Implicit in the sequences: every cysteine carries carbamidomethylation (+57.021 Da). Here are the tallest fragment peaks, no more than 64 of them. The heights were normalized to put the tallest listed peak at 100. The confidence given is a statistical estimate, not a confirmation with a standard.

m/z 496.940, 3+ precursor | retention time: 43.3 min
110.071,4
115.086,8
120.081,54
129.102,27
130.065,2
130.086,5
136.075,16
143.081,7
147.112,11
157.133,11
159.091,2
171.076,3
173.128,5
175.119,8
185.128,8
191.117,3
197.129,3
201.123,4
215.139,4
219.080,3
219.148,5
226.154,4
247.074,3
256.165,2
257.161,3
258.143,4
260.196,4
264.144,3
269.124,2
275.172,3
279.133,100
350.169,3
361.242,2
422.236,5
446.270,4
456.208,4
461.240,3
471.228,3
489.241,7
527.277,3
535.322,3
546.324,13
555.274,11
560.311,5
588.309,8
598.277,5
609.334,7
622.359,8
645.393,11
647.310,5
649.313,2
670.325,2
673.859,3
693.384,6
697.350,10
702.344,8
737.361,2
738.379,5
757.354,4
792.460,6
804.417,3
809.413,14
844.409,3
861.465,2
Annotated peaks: 147.112 = y1; 260.196 = y2; 361.242 = y3; 546.324 = y5; 645.393 = y6; 792.460 = y7; 446.270 = y8 2+; 673.859 = y12 2+; 143.081 = b2; 598.277 = b6; 697.350 = b7; 844.409 = b8; 129.102 = y1-H2O; 130.086 = y1-NH3; 115.086 = a2; 456.208 = int. PKDD; 461.240 = int. DVFV; 555.274 = int. PKDDV; 702.344 = int. PKDDVF; 120.081 = Imm-F
Top candidate: AAPKDDVFVNATIK
Estimated confidence: 99%
Mods: none | Chemical formula: C67H109N17O21 | Explained intensity: 40% | Cleavages seen: 8 of 13 | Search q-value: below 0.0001 | From protein: MICOS complex subunit MIC60 (100123668, A0A7M7LUE4) | Species: Nasonia vitripennis | Stretches of unproven order: P3-D6, N10-A11
Another precursor seems to contribute: RTGSSVFSM[Oxidation]FTQK (3+), giving 275.172 = y2; 489.241 = b5; 588.309 = b6; 670.325 = y5; 757.354 = y6

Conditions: The sample is from Nasonia vitripennis. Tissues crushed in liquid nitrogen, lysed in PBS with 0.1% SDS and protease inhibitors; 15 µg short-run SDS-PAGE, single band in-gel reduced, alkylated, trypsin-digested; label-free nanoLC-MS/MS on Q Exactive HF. Digestion of the proteins employed trypsin. For these measurements the instrument was Q Exactive HF.